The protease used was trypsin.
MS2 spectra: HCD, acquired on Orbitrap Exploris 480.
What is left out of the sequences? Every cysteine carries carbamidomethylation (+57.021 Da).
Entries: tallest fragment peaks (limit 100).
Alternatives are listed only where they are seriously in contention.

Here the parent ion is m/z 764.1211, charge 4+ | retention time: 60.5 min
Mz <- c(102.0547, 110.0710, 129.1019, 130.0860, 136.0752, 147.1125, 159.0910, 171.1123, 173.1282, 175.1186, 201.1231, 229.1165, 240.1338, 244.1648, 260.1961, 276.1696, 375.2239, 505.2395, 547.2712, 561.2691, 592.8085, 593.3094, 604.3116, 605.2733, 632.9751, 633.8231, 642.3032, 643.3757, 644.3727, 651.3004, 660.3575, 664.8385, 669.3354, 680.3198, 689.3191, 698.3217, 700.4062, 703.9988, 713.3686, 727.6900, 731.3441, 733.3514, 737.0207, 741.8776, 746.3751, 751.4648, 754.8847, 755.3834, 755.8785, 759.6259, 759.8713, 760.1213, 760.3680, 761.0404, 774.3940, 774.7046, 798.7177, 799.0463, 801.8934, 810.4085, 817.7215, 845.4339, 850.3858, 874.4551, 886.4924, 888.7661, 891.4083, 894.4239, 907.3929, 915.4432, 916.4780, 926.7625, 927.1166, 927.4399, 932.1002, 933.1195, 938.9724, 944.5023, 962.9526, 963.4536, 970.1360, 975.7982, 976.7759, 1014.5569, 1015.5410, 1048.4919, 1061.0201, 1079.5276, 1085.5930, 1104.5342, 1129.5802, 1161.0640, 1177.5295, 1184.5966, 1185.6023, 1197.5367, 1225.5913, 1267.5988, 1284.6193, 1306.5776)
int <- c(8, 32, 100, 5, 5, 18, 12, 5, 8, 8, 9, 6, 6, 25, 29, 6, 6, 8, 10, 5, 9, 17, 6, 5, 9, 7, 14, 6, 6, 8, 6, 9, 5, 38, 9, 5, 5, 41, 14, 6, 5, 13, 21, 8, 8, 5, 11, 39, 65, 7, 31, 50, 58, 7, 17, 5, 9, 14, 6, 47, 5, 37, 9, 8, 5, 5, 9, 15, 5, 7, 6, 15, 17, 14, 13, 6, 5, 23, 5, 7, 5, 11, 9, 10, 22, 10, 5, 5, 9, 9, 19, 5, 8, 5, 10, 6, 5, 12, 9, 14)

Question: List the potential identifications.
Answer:
#1 KFNDVELSDEEKPANAHNAVANIGDDLK 0.99

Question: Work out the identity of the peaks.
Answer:
102.05: Imm-E
110.07: Imm-H
129.10: y1-H2O
130.09: y1-NH3
147.11: y1
171.11: AV internal
173.13: LS-CO internal
201.12: LS internal
229.12: VE internal
260.20: y2
276.17: b2
375.22: y3
505.24: b4
547.27: y5
604.31: b5
605.27: PANAHN internal
633.82: y12++
642.30: b17+++
660.36: y6
669.34: y13++
680.32: b18+++
704.00: b19+++
733.35: b6
737.02: b20+++
759.63: prec-H2O++++
759.87: prec-NH3++++
760.12: prec-NH3++++ iso1
760.37: prec-NH3++++ iso2
774.39: y7
798.72: b22+++
799.05: b22+++ iso1
810.41: y16++
845.43: y8
850.39: b15-NH3++
874.46: y17++
888.77: y25+++
894.42: b16++
932.10: b26+++
938.97: y18++
944.50: y9
962.95: b17++
963.45: b17++ iso1
975.80: y27+++
1015.54: y10
1048.49: b9
1061.02: y20++
1104.53: y21++
1129.58: y11
1161.06: y22++
1177.53: b10
1225.59: y23++
1306.58: b11

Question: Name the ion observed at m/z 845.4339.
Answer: Ion: y8. m/z: 845.4339. Corresponds to the last 8 residues (ANIGDDLK), charge 1+.